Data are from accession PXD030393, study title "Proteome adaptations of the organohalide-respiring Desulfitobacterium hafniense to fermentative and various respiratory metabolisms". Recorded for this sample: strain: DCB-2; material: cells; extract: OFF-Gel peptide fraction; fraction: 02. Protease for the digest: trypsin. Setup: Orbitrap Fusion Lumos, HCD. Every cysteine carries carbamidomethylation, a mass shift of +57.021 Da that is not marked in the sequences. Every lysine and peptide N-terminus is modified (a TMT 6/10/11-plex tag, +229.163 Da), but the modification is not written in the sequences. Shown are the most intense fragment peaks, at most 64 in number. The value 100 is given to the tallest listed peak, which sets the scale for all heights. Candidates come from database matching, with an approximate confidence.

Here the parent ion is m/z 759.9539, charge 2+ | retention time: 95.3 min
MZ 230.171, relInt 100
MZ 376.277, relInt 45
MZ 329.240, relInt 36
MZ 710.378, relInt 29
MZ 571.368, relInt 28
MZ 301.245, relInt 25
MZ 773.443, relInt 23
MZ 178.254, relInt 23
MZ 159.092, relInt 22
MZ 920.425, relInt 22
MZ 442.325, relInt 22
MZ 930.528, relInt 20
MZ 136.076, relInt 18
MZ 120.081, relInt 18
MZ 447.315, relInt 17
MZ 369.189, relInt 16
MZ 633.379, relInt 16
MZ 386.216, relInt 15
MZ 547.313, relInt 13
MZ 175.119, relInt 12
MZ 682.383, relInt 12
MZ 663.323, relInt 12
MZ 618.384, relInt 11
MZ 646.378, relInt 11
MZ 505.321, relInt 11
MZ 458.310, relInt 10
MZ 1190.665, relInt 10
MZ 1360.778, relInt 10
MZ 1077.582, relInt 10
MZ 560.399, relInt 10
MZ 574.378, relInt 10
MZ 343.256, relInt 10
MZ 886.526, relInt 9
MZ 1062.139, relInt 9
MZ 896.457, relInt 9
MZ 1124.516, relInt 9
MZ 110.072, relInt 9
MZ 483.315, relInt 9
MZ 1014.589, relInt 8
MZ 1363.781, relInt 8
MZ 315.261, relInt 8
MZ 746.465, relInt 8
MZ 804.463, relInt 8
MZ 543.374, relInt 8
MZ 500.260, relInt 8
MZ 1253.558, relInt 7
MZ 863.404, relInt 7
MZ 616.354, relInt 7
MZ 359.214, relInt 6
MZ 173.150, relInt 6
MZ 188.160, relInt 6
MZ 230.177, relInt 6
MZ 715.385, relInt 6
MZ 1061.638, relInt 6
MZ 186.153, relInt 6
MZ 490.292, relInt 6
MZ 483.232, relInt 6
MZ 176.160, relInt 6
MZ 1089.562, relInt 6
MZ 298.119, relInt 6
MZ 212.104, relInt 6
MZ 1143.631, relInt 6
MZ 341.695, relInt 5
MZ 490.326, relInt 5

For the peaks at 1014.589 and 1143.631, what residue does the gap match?
Delta = 129.042; match: glutamate (E) (residue mass 129.043).

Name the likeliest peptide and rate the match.
VLEW(ox)LQEK
Confidence in the match: 0.90

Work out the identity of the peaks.
376.28 -> y1, 505.32 -> y2, 633.38 -> y3, 746.47 -> y4, 1077.58 -> y6, 1190.67 -> y7, 329.24 -> b1, 442.33 -> b2, 571.37 -> b3, 773.44 -> b4, 886.53 -> b5, 1014.59 -> b6, 1143.63 -> b7, 616.35 -> y3-NH3, 930.53 -> y5-H2O, 301.25 -> a1, 543.37 -> a3, 159.09 -> imm(W), 230.17 -> intact tag

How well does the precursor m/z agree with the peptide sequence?
The calculated m/z equals 759.9502; accordingly, the error equals +4.8 ppm.